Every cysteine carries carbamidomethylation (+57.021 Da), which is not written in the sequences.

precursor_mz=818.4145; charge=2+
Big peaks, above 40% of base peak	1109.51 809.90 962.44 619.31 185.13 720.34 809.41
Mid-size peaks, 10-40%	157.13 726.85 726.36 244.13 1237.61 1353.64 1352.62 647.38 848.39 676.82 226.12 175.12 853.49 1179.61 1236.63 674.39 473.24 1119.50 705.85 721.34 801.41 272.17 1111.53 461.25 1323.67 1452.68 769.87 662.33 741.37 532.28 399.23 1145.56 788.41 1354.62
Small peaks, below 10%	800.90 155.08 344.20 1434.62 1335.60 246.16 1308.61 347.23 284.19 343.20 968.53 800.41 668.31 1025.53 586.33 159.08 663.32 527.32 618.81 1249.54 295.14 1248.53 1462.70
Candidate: ALVDKFNQGMANTAR [secure]
PTMs: none
Formula: C69H114N22O22S
Calculated monoisotopic mass: 1634.8199 Da
Intensity explained: 64%
Cleavages seen: 12 of 14
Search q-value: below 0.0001
Neutral mass: 1634.814 Da
Fragment assignments: 175.12 -> y1 +R | 246.16 -> y2 +A | 461.25 -> y4 +NT | 532.28 -> y5 +A | 663.32 -> y6 +M | 720.34 -> y7 +G | 848.39 -> y8 +Q | 962.44 -> y9 +N | 1109.51 -> y10 +F | 1237.61 -> y11 +K | 619.31 -> y11²⁺ | 1352.62 -> y12 +D | 676.82 -> y12²⁺ | 726.36 -> y13²⁺ +V | 185.13 -> b2 +AL | 284.19 -> b3 +V | 399.23 -> b4 +D | 527.32 -> b5 +K | 674.39 -> b6 +F | 1335.60 -> y12-NH3 | 668.31 -> y12-NH3²⁺ | 157.13 -> a2 | 809.41 -> prec-H2O²⁺ | 809.90 -> prec-NH3²⁺ | 244.13 -> internal-DK | 343.20 -> internal-VDK | 726.85 -> y13²⁺ iso1

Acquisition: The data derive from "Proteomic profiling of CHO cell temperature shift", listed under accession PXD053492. The sample under study is from Cricetulus griseus. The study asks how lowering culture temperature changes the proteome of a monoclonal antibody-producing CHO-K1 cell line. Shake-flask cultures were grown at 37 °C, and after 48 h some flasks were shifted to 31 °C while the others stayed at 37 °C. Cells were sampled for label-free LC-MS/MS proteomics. The sample: strain: CHO-K1 (monoclonal antibody producing); material: cells; medium: SFM-II; treatment: temperature shift to 31 °C. Proteolysis: trypsin. Fragmentation was carried out by HCD, with Orbitrap Eclipse as the instrument.